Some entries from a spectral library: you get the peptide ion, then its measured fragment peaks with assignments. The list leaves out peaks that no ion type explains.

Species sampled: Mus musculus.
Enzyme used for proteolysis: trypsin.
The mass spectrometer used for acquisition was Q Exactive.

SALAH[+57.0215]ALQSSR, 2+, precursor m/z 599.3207
131.082 7 a2
262.152 7 y2
266.126 31 internal AH[+57.0215]
272.162 13 b3
428.227 61 y7^2+
463.746 29 y8^2+
520.288 8 y9^2+
590.328 30 y5
661.365 100 y6
855.447 42 y7
926.480 51 y8
Conf.: 90%